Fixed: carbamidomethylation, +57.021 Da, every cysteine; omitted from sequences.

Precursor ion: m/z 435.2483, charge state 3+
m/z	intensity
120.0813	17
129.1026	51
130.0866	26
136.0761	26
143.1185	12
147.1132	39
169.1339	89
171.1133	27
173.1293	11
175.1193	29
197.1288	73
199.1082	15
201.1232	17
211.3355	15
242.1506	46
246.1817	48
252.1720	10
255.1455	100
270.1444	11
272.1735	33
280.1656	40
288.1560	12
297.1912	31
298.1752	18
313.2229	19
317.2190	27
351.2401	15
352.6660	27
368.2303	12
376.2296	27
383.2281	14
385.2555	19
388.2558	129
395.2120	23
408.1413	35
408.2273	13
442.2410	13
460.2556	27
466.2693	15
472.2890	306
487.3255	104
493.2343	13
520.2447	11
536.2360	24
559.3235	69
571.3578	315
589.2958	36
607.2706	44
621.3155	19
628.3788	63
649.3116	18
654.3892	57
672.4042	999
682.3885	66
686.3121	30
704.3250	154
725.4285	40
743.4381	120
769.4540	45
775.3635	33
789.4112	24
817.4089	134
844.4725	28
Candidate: PAKYEDIVAAVK, almost certain
Precursor mass error: +3.6 ppm; Matched intensity: 29%; Order taken from the database: P1-K3
Explained peaks: y1 147.1132, y2 246.1817, y3 317.2190, y4 388.2558, y5 487.3255, y8 844.4725, b3 297.1912, b4 460.2556, b5 589.2958, b6 704.3250, b6²⁺ 352.6660, b7 817.4089, y1-H2O 129.1026, y1-NH3 130.0866, y10-H2O²⁺ 559.3235, b3-NH3 280.1656, b4-H2O 442.2410, b6-H2O 686.3121, a7 789.4112, int VAA 242.1506, int YED 408.1413, int KYED 536.2360, imm(Y) 136.0761

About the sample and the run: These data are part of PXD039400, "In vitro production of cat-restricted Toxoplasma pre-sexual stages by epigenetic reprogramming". Organisms in this study: Homo sapiens and Toxoplasma gondii RH. Experimental condition: strain: RH AP2XII-1 mAID / AP2XI-2 mAID; material: infected human foreskin fibroblast cells; genotype: AP2XII-1 and AP2XI-2 conditional double knockdown (auxin-inducible degron); treatment: indole-3-acetic acid (AP2 depletion); time: 48 h; medium: DMEM with 10% fetal bovine serum. Protein cleavage by trypsin. Measurements were performed with Q Exactive HF as the instrument.